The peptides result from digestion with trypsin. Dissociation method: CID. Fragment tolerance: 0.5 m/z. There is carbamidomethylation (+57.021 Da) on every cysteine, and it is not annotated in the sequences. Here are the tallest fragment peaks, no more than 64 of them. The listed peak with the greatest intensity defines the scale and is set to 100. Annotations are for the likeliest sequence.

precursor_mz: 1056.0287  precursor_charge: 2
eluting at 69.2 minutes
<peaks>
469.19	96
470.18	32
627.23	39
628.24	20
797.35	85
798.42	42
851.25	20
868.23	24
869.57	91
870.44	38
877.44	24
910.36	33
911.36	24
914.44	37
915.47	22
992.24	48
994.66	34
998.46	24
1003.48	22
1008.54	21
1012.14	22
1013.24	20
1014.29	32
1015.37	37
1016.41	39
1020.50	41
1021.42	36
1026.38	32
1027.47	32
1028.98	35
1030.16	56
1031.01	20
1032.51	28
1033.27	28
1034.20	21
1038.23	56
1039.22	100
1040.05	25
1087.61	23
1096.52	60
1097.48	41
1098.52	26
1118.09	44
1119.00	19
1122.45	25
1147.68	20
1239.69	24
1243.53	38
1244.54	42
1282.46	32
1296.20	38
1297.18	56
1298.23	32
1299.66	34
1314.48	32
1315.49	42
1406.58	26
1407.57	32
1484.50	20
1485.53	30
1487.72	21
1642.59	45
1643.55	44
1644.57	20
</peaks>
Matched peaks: y_4 469.19; y_6 627.23; y_8 797.35; y_9 910.36; y_11 1096.52; y_12 1243.53; y_13 1406.58; b_7 868.23; b_8 1015.37; b_11 1314.48; b_13 1484.50; b_15 1642.59; b_7-NH3 851.25; b_8-NH3 998.46; y_4 isotope 470.18; y_6 isotope 628.24; y_8 isotope 798.42; y_9 isotope 911.36; y_11 isotope 1097.48; b_15 isotope 1643.55
Likeliest peptide: NYLDAQYFGEIGIGTPPQK
Estimated probability: 90%
Formula: C97H143N23O30
Calculated monoisotopic mass: 2110.0371 Da
Error: +2.7 ppm
Matched intensity: 34%
Backbone bonds with an ion: 7 of 18
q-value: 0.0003
Stretches of unproven order: N1-Q6, G9-E10, G12-I13, G14-T15, P16-K19